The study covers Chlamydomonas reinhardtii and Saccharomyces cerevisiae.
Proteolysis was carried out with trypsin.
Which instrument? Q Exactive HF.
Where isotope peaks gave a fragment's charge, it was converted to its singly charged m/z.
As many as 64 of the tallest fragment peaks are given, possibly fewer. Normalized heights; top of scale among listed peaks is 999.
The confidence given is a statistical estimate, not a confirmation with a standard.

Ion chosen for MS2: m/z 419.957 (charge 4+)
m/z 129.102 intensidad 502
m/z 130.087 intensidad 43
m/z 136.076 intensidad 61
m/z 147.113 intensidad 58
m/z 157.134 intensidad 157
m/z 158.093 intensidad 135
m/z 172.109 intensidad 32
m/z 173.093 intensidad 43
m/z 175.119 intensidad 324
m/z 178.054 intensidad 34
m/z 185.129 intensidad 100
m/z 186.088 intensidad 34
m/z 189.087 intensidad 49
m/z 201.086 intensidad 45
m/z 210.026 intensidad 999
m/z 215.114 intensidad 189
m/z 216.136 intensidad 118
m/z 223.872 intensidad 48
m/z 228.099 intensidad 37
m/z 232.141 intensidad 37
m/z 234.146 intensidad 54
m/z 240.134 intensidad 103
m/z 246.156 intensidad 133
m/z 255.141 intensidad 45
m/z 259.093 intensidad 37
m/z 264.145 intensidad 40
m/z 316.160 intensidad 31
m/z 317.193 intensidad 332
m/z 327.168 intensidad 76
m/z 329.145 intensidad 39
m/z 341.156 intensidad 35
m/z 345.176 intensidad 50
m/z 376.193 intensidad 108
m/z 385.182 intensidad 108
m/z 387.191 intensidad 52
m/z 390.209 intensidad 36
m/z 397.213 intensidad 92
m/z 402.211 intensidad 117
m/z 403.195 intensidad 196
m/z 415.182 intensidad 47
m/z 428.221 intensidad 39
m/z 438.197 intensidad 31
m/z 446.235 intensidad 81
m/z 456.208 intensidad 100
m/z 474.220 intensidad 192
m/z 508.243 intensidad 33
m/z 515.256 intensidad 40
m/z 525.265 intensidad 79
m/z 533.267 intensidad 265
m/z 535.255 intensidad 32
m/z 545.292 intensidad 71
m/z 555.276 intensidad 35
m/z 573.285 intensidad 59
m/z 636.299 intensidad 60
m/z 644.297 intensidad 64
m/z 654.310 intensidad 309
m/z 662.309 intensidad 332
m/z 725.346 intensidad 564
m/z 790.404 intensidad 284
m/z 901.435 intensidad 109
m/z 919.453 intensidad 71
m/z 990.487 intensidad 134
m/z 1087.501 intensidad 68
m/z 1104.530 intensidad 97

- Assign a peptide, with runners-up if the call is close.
  SKEEVNAEKESEAAR
Match confidence: 99%
Alternatives: none

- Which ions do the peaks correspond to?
  158.093 [y1-NH3] | 173.093 [b3++] | 175.119 [y1] | 186.088 [internal NA] | 201.086 [internal AE] | 216.136 [b2] | 246.156 [y2] | 259.093 [internal EE] | 264.145 [y7+++] | 317.193 [y3] | 327.168 [b3-H2O] | 345.176 [b3] | 387.191 [y7-NH3++] | 428.221 [y4-H2O] | 446.235 [y4] | 456.208 [b4-H2O] | 474.220 [b4] | 515.256 [y5-H2O] | 533.267 [y5] | 545.292 [a5] | 555.276 [b5-H2O] | 573.285 [b5] | 644.297 [y6-H2O] | 662.309 [y6] | 790.404 [y7] | 901.435 [y8-H2O] | 919.453 [y8] | 990.487 [y9] | 1087.501 [y10-NH3] | 1104.530 [y10]

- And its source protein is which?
  Multisubstrate pseudouridine synthase 7 (PUS7, Q08647, Saccharomyces cerevisiae), residues 95 to 109.

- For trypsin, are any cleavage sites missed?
  2, C-terminal to K2 and K9.

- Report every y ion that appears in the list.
  y1, y2, y3, y4, y5, y6, y7, y8, y9 and y10.

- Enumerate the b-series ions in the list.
  b2, b3, b4 and b5.